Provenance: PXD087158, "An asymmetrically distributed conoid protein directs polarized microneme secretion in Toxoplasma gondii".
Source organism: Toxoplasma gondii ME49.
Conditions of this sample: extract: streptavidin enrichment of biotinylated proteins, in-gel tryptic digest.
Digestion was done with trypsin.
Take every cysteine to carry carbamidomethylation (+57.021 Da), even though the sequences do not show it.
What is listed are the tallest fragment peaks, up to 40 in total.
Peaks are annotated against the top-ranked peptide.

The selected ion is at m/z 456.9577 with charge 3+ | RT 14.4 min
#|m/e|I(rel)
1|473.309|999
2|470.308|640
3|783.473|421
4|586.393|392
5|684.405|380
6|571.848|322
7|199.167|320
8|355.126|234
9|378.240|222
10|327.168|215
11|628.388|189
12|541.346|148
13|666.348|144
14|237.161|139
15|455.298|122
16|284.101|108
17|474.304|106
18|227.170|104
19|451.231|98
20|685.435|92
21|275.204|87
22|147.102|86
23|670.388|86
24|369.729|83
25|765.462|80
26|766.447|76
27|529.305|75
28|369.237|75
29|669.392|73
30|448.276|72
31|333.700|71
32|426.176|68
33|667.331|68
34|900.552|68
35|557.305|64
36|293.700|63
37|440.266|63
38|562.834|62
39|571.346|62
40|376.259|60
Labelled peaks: 376.259 y3, 473.309 y4, 237.161 y4²⁺, 586.393 y5, 293.700 y5²⁺, 900.552 y8, 571.848 y10²⁺, 628.388 y11²⁺, 684.405 b6, 783.473 b7, 455.298 y4-H2O, 333.700 b6-H2O²⁺, 765.462 b7-H2O, 766.447 b7-NH3, 440.266 b8-NH3²⁺
Best candidate: IINKNTVIPTKK
Confidence: high
PTMs: none | Theoretical neutral mass: 1367.8500 Da | Share of listed intensity explained: 50% | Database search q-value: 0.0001 | Source protein: Chaperonin protein BiP (TGME49_311720, A0A125YJG5) | Residues: 443-454 | Precursor neutral mass: 1367.851 Da